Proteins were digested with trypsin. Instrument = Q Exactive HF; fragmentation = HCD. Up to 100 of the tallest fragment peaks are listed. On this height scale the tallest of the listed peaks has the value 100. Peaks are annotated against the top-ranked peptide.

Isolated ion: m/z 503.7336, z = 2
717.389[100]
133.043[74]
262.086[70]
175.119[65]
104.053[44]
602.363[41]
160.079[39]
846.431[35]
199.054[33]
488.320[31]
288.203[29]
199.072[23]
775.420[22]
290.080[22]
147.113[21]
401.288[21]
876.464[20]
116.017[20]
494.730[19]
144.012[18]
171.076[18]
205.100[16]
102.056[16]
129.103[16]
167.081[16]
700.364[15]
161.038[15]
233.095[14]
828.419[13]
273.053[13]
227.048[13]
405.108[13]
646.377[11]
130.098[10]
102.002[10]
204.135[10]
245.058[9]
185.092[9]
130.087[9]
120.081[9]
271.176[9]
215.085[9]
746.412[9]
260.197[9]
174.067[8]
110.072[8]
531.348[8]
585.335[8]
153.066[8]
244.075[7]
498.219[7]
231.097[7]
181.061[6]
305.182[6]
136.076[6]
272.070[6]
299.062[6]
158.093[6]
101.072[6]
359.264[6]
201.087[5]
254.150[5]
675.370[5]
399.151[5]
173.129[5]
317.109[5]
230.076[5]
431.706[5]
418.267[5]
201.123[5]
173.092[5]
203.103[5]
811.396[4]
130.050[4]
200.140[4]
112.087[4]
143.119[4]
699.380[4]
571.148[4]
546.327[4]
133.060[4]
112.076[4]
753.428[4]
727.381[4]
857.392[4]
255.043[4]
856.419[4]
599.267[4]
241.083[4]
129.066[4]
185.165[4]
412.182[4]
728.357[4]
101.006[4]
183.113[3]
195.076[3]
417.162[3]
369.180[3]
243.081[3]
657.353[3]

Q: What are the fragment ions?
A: {"717.389": "y6", "133.043": "a1", "262.086": "a2", "175.119": "y1", "602.363": "y5", "846.431": "y7", "488.320": "y4", "288.203": "y2", "290.080": "b2", "401.288": "y3", "494.730": "p-H2O++", "102.056": "immonium E", "700.364": "y6-NH3", "828.419": "y7-H2O", "405.108": "b3", "271.176": "y2-NH3", "585.335": "y5-NH3", "272.070": "b2-H2O", "158.093": "y1-NH3", "173.129": "SL-CO internal", "317.109": "DNS internal", "230.076": "DN internal", "201.123": "SL internal", "112.087": "immonium R-NH3", "699.380": "y6-H2O", "183.113": "SL-H2O internal"}

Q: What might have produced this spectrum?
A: C[Carbamidomethyl]EDNSLIR
How sure: confident, 99%

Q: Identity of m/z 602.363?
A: m/z 602.363 corresponds to y5, i.e. the last 5 residues (NSLIR), charge 1+.

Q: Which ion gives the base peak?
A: The peak at m/z 717.389 is y6: the last 6 residues (DNSLIR), charge 1+.